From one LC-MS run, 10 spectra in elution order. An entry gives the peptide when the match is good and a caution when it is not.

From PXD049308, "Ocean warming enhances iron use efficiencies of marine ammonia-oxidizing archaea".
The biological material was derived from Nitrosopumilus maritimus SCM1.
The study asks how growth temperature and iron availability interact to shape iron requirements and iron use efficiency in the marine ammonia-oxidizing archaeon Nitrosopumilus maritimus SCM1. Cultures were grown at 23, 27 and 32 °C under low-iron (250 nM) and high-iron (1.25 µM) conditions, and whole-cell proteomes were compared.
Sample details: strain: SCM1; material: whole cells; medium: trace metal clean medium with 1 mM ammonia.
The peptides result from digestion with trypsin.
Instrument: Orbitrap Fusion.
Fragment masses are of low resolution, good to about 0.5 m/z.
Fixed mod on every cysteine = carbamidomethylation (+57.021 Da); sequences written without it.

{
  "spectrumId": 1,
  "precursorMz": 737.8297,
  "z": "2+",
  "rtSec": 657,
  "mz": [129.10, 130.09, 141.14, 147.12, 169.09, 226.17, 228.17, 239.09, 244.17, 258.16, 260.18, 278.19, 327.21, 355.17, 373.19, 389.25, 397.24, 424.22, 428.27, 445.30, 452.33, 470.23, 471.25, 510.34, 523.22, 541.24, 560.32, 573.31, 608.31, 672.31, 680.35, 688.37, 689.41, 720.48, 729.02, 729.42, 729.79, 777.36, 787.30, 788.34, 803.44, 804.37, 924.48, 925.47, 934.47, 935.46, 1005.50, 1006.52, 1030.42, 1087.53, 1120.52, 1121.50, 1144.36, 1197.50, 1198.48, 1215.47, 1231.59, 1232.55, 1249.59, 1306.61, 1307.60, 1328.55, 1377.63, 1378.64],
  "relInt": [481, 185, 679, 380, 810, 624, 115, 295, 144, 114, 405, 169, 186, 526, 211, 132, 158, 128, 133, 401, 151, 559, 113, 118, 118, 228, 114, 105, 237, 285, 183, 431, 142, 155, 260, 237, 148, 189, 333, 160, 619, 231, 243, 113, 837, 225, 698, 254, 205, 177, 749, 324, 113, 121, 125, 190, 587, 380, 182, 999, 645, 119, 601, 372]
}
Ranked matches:
#1 PAGEDAMDQDNALK (0.99)
Modified residues: none | Matched intensity: 78%
Interpreted peaks:
* 129.10 = y1-H2O
* 141.14 = a2
* 147.12 = y1
* 169.09 = b2
* 226.17 = b3
* 260.18 = y2
* 327.21 = a4
* 355.17 = b4
* 428.27 = y4-NH3
* 445.30 = y4
* 452.33 = b5-H2O
* 470.23 = b5
* 471.25 = b5 iso1
* 523.22 = b6-H2O
* 541.24 = b6
* 560.32 = y5
* 672.31 = b7
* 680.35 = y13-H2O^2+
* 688.37 = y6
* 689.41 = y6 iso1
* 729.02 = precursor-H2O^2+
* 787.30 = b8
* 788.34 = b8 iso1
* 803.44 = y7
* 804.37 = y7 iso1
* 934.47 = y8
* 935.46 = y8 iso1
* 1005.50 = y9
* 1006.52 = y9 iso1
* 1030.42 = b10
* 1120.52 = y10
* 1121.50 = y10 iso1
* 1144.36 = b11
* 1197.50 = b12-H2O
* 1198.48 = b12-NH3
* 1215.47 = b12
* 1249.59 = y11
* 1306.61 = y12
* 1307.60 = y12 iso1
* 1328.55 = b13
* 1377.63 = y13
* 1378.64 = y13 iso1

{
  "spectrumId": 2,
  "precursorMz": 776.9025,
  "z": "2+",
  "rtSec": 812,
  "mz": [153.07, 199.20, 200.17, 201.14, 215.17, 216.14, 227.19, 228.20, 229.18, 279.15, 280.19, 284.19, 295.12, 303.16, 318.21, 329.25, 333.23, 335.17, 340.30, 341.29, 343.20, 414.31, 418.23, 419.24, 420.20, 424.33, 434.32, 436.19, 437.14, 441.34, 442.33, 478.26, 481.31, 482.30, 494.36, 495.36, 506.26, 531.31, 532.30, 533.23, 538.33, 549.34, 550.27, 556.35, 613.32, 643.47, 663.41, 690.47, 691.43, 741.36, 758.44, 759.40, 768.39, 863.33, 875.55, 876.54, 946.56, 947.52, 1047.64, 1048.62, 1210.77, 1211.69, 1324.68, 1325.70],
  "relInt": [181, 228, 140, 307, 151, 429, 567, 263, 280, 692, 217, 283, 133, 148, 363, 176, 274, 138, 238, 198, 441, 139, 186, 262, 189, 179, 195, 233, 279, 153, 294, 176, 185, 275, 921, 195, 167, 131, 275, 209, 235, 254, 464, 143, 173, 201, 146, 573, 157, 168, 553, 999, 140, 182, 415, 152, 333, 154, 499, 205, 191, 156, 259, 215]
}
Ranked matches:
#1 PMNYTAGQPVPLHK (0.99)
Modified residues: none | Matched intensity: 36%
Interpreted peaks:
* 201.14 = a2
* 229.18 = b2
* 284.19 = y2
* 343.20 = b3
* 478.26 = a4
* 494.36 = y4
* 495.36 = y4 iso1
* 506.26 = b4
* 690.47 = y6
* 691.43 = y6 iso1
* 863.33 = b8
* 875.55 = y8
* 876.54 = y8 iso1
* 946.56 = y9
* 947.52 = y9 iso1
* 1047.64 = y10
* 1048.62 = y10 iso1
* 1210.77 = y11
* 1211.69 = y11 iso1
* 1324.68 = y12
* 1325.70 = y12 iso1

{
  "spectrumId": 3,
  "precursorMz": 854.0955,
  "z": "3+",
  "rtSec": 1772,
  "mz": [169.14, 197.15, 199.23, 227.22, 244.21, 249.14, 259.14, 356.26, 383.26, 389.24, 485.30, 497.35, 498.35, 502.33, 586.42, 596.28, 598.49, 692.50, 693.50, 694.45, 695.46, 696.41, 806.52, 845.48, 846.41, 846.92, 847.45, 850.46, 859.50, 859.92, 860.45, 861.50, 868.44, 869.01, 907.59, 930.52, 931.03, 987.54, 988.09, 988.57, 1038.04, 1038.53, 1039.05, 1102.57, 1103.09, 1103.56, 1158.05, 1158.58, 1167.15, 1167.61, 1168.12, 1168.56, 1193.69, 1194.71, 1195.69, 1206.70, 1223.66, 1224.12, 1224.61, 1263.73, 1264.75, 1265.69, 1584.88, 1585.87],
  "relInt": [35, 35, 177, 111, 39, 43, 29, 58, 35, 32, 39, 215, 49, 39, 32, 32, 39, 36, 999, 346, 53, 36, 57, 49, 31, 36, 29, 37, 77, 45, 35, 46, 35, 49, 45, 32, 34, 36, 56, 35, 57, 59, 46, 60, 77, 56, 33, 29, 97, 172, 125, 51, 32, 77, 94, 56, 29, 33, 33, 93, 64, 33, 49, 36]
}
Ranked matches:
#1 ILEETDCCFKGPTTTIPVPGAPR via the M+1 peak (0.99)
Modified residues: only the fixed ones | Matched intensity: 59%
Interpreted peaks:
* 199.23 = a2
* 227.22 = b2
* 249.14 = y5^2+
* 356.26 = b3
* 383.26 = y4-NH3
* 485.30 = b4
* 497.35 = y5
* 498.35 = y5 iso1
* 586.42 = b5
* 596.28 = y6
* 693.50 = y7
* 694.45 = y7 iso1
* 806.52 = y8
* 861.50 = b7
* 868.44 = b15-H2O^2+
* 907.59 = y9
* 987.54 = y18^2+
* 1038.04 = y19^2+
* 1102.57 = y20^2+
* 1167.15 = y21^2+
* 1206.70 = y12
* 1223.66 = y22^2+
* 1263.73 = y13
* 1264.75 = y13 iso1

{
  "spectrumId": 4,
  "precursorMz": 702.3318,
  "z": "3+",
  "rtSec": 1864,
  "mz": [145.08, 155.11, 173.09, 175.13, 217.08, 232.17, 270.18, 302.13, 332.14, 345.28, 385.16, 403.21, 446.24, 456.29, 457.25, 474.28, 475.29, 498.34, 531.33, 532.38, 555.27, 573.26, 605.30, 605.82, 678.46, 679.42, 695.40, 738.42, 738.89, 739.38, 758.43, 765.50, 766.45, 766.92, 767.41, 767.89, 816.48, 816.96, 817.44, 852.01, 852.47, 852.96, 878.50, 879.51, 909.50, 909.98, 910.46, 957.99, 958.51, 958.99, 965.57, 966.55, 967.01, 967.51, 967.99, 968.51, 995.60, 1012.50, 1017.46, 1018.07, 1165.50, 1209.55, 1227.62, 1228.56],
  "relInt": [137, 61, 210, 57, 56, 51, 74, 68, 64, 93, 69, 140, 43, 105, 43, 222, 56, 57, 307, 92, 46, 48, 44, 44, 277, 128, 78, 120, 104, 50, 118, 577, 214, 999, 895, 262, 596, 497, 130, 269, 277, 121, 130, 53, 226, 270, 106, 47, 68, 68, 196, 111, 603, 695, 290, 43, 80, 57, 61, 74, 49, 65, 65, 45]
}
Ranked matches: no peptide assigned

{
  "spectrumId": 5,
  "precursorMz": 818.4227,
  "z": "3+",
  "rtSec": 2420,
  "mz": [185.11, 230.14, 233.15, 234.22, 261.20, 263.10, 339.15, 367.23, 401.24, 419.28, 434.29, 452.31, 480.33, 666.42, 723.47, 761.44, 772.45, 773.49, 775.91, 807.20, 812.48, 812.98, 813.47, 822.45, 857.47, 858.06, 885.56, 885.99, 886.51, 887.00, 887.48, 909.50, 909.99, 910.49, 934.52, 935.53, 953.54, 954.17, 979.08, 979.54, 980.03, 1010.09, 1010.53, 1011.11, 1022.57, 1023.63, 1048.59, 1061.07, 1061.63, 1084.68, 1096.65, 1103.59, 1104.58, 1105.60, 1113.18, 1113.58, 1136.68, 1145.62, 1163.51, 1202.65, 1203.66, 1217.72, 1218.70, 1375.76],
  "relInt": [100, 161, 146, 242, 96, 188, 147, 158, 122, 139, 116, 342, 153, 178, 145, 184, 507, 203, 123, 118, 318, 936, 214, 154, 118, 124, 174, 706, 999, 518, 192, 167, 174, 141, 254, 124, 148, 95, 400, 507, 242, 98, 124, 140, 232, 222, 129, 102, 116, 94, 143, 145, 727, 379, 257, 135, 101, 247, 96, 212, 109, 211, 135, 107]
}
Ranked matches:
#1 QTGPLWGAYSEQIHLPEVNVSK (0.98)
Modified residues: none | Matched intensity: 28%
Interpreted peaks:
* 230.14 = b2
* 234.22 = y2
* 367.23 = b4-NH3
* 480.33 = b5-NH3
* 666.42 = b6-NH3
* 723.47 = b7-NH3 or y19^3+
* 772.45 = y7
* 773.49 = y7 iso1
* 775.91 = b14-H2O^2+ or y21^3+
* 812.48 = precursor-H2O^3+
* 857.47 = y15^2+
* 885.56 = y8
* 885.99 = y16^2+
* 979.08 = y17^2+
* 1022.57 = y9
* 1061.07 = b19^2+
* 1061.63 = b10
* 1163.51 = y21^2+

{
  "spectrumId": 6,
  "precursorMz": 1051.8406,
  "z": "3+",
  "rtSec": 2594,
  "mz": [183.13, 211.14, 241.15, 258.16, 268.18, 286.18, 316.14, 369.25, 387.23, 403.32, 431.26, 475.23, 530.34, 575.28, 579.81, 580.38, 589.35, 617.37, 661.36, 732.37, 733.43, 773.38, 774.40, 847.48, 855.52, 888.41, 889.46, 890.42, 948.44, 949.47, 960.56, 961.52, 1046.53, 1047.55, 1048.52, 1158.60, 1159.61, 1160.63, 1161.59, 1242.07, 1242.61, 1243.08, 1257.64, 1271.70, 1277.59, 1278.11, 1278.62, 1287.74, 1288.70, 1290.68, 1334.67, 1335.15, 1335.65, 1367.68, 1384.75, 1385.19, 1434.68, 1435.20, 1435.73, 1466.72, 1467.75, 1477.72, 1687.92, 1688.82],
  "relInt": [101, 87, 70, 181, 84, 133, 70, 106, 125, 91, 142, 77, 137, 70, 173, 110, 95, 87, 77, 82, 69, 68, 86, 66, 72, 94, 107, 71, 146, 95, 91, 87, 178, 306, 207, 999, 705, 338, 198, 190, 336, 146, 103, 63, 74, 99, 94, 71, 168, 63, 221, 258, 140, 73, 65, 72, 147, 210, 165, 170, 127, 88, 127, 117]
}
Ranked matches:
#1 WVTVNAPDSFNNVPIGYVPITDDENAAGR with a sodium ion in place of a proton (+21.982 Da) (unlocalised) (0.90)
Interpreted peaks:
* 258.16 = a2
* 268.18 = b2-H2O
* 286.18 = b2
* 369.25 = b3-H2O
* 387.23 = b3
* 579.81 = y11^2+
* 617.37 = y6
* 732.37 = y7
* 773.38 = b14-H2O^2+
* 847.48 = y8
* 888.41 = b8-NH3
* 948.44 = y9
* 949.47 = y9 iso1
* 1158.60 = y11
* 1159.61 = y11 iso1
* 1242.07 = y23^2+
* 1257.64 = y12
* 1277.59 = y24^2+
* 1334.67 = y25^2+
* 1367.68 = b12
* 1434.68 = y27^2+
* 1466.72 = b13
* 1467.75 = b13 iso1
* 1477.72 = y14
* 1687.92 = y16
* 1688.82 = y16 iso1

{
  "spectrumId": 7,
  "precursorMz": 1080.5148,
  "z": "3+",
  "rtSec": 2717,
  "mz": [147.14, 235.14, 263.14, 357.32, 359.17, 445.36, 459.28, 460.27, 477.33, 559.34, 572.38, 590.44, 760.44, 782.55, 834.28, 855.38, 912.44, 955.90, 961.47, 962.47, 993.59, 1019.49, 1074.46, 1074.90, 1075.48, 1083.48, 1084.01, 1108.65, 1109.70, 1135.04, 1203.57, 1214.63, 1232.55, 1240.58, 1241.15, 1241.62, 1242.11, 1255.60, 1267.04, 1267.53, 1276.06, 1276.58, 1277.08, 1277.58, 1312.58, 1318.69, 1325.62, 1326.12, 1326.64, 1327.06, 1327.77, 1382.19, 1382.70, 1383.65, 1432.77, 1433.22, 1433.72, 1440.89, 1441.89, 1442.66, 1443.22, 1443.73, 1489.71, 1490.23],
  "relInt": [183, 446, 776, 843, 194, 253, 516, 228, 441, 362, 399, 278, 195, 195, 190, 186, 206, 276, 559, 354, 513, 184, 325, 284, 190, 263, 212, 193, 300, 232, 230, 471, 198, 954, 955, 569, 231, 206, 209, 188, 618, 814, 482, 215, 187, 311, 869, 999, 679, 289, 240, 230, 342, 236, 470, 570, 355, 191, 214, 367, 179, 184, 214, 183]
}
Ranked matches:
#1 VYITIVAPDHNFDSDLVDEIGETDSDPIK and a sodium ion in place of a proton (+21.982 Da), position not fixed by the fragments (0.90)
Interpreted peaks:
* 147.14 = y1
* 235.14 = a2
* 263.14 = b2
* 357.32 = y3
* 459.28 = b4-H2O
* 477.33 = b4
* 559.34 = y5
* 572.38 = b5-H2O
* 590.44 = b5
* 760.44 = b7
* 855.38 = b15^2+
* 961.47 = y9
* 962.47 = y9 iso1
* 1074.46 = y10
* 1083.48 = b19^2+
* 1109.70 = b10
* 1203.57 = y11
* 1240.58 = y22^2+
* 1267.04 = y23-H2O^2+
* 1276.06 = y23^2+
* 1318.69 = y12
* 1325.62 = y24^2+
* 1382.19 = y25^2+
* 1432.77 = y26^2+

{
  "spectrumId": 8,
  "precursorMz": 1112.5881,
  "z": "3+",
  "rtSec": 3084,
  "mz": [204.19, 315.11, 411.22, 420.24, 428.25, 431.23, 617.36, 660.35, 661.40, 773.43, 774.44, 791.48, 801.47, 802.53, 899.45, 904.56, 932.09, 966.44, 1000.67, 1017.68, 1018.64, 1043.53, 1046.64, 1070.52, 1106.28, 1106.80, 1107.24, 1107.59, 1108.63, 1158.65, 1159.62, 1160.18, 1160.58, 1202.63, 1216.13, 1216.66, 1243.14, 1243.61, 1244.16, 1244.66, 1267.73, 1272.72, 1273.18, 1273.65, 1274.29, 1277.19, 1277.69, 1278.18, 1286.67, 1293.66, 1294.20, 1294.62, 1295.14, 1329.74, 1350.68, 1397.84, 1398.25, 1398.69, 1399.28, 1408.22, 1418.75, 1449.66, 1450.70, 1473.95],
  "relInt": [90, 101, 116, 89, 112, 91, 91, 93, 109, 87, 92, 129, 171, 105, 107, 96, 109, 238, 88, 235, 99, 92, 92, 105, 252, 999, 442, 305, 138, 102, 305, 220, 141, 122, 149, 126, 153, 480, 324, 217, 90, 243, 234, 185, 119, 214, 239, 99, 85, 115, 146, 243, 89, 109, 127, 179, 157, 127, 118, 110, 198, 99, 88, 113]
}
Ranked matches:
#1 QADIIHILIPDMIQGQVYKDEIGPNLSEGK via the M+1 peak (0.98)
Modified residues: none | Matched intensity: 34%
Interpreted peaks:
* 204.19 = y2
* 315.11 = b3
* 411.22 = b4-NH3
* 420.24 = y4
* 428.25 = b4
* 660.35 = b6-H2O
* 661.40 = b6-NH3
* 773.43 = b7-H2O or y21^3+
* 774.44 = b7-NH3
* 791.48 = b7
* 801.47 = y8
* 802.53 = y8 iso1
* 904.56 = b8
* 1000.67 = b9-NH3
* 1017.68 = b9
* 1018.64 = b9 iso1
* 1043.53 = y10
* 1106.28 = precursor-H2O^3+
* 1158.65 = y11
* 1159.62 = y21^2+
* 1216.13 = y22^2+
* 1267.73 = b22^2+
* 1272.72 = y23^2+
* 1286.67 = y12
* 1397.84 = y25^2+
* 1449.66 = y13
* 1450.70 = y13 iso1
* 1473.95 = b13

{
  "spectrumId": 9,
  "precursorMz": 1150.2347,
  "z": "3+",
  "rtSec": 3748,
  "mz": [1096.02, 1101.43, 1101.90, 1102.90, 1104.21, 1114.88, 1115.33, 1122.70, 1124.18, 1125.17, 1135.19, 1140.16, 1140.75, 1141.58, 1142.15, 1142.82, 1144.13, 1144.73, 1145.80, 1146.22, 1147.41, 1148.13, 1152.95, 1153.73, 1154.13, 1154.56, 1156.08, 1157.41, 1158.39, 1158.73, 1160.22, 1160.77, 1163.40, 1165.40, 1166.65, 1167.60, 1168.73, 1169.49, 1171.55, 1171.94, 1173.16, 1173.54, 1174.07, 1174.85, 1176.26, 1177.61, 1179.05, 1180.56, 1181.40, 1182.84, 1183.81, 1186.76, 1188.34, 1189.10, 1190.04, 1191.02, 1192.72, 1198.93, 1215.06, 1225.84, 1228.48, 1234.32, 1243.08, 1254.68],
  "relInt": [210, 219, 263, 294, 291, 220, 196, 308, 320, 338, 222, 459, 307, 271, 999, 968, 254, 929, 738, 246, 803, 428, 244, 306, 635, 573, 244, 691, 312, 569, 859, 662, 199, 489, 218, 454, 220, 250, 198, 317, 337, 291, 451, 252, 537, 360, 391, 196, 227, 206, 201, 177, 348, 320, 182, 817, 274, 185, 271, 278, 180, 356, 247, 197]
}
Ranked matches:
#1 ILENFMNTLQTPLSDIQHDLNSYVNGDLSR via the M+1 peak (0.40)
Interpreted peaks:
* 1122.70 = y20^2+

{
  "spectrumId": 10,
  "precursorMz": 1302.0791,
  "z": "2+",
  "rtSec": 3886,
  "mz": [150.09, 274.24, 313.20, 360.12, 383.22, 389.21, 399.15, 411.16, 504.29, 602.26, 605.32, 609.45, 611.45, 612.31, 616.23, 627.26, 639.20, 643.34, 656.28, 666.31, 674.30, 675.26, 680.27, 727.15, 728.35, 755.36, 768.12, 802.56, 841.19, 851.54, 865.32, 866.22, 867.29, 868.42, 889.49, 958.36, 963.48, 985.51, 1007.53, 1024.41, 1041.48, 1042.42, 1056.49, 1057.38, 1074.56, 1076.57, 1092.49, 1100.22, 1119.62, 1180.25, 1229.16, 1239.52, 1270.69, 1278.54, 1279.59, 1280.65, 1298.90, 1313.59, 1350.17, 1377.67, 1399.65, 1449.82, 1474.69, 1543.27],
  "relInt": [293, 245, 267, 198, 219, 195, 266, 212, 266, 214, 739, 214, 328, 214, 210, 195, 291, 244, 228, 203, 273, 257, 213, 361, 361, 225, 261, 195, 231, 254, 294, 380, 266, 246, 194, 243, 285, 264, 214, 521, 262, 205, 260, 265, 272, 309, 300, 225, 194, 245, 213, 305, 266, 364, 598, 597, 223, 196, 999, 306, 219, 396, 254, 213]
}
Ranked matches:
#1 MGVLEMIDANEEENCYVTLDEK via the M+1 peak (0.85)
Modified residues: only the fixed ones | Matched intensity: 16%
Interpreted peaks:
* 383.22 = b4-H2O
* 504.29 = y4
* 605.32 = y5
* 643.34 = b6-H2O
* 889.49 = b8
* 1056.49 = b10-H2O
* 1057.38 = b10-NH3
* 1074.56 = b10
* 1270.69 = y10
* 1399.65 = y11